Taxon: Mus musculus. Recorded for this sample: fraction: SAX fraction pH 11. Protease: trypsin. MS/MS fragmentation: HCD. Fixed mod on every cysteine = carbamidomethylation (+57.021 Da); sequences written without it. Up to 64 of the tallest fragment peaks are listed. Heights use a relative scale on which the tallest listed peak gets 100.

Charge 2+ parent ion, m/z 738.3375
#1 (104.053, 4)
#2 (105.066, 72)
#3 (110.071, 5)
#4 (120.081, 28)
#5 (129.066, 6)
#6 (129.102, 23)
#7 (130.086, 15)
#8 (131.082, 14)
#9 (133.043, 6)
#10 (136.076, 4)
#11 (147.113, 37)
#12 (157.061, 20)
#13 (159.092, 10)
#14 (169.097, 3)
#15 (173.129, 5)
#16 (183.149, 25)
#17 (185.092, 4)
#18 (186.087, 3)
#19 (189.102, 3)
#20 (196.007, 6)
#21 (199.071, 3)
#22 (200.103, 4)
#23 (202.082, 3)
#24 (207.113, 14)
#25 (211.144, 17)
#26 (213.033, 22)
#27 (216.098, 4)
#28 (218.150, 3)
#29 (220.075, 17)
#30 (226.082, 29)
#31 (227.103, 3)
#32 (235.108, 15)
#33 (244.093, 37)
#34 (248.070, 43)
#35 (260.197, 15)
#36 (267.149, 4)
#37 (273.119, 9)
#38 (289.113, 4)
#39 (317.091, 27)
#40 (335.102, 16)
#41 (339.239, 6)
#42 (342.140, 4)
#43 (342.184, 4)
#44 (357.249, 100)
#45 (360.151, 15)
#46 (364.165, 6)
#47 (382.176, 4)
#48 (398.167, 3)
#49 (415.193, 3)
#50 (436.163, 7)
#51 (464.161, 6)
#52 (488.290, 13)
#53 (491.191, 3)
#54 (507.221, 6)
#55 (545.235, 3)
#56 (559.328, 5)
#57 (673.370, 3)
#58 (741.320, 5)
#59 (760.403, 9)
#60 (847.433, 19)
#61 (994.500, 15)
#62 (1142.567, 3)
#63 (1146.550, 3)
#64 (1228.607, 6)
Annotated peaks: 104.053 [Imm-M], 120.081 [Imm-F], 129.102 [y1-H2O], 130.086 [y1-NH3], 133.043 [Imm-C(cam)], 147.113 [y1], 183.149 [internal-PL-CO], 186.087 [internal-NA], 202.082 [internal-SN], 207.113 [internal-SF-CO], 211.144 [internal-PL], 220.075 [a2], 235.108 [internal-SF], 248.070 [b2], 260.197 [y2], 273.119 [internal-SNA], 289.113 [internal-SSN], 317.091 [b3-H2O], 335.102 [b3], 339.239 [y3-H2O], 342.184 [internal-MPL], 357.249 [y3], 360.151 [internal-SSNA], 364.165 [internal-SFF-H2O], 382.176 [internal-SFF], 464.161 [b4-H2O], 488.290 [y4], 559.328 [y5], 673.370 [y6], 760.403 [y7], 847.433 [y8], 994.500 [y9], 1228.607 [y11]
ID: SCSFFSSNAMPLK
Confidence in the match: 0.99
Monoisotopic mass: 1474.6585 Da
Error: +1.3 ppm
Explained intensity: 64%
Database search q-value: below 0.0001
Protein: Phosphatidylinositol 4-phosphate 3-kinase C2 domain-containing subunit alpha (Pik3c2a, Q61194)
Organism: Mus musculus
Precursor neutral mass: 1474.660 Da